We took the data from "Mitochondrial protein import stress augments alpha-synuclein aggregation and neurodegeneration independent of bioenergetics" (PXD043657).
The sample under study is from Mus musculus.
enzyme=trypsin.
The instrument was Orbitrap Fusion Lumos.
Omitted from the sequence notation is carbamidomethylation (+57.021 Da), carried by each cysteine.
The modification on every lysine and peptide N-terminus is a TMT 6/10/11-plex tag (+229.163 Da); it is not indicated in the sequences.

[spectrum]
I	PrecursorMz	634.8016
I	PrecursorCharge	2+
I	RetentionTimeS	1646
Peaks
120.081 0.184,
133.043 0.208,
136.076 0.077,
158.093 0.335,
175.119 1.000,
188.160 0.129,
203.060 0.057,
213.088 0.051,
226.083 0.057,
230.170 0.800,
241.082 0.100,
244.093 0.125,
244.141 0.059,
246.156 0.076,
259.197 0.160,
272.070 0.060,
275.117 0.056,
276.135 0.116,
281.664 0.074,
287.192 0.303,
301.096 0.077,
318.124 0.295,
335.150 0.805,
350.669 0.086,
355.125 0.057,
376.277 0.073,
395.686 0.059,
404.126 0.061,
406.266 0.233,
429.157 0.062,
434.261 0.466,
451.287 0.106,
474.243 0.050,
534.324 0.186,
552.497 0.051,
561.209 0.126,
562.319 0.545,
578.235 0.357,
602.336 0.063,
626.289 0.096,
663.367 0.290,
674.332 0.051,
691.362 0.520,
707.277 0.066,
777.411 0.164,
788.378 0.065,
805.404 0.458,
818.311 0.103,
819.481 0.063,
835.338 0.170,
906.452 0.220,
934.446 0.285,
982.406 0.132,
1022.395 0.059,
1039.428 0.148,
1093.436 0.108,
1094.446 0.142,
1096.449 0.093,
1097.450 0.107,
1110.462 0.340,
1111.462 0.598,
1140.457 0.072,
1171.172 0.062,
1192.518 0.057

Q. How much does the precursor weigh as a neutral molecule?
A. Using (m/z − 1.00728) × 2, the mass is 1267.589 Da.

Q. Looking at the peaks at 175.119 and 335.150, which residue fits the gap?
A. The gap equals 160.031 and corresponds to cysteine (C) with carbamidomethylation, which has a residue mass of 160.031.

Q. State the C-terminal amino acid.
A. Arginine, R.

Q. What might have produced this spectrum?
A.
* GFQENECR (confidence 0.99)

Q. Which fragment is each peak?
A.
120.081	imm(F)
133.043	imm(C(cam))
158.093	y1-NH3
175.119	y1
226.083	internal EN-H2O
230.170	tag ion
244.093	internal EN
259.197	a1
276.135	internal FQ
287.192	b1
318.124	y2-NH3
335.150	y2
404.126	internal NEC
406.266	a2
434.261	b2
534.324	a3
561.209	y4-NH3
562.319	b3
578.235	y4
626.289	parent-NH3++
663.367	a4
674.332	b4-NH3
691.362	b4
707.277	y5
777.411	a5
788.378	b5-NH3
805.404	b5
818.311	y6-NH3
835.338	y6
906.452	a6
934.446	b6
982.406	y7

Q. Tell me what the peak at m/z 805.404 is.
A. Identity of m/z 805.404: b5 - the first 5 residues (GFQEN), charge 1+.

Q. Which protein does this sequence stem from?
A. Vacuolar protein sorting-associated protein 41 homolog (Vps41, Q5KU39), residues 325 to 332.

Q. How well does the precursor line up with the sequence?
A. With a calculated m/z of 634.7982, the error comes to +5.4 ppm.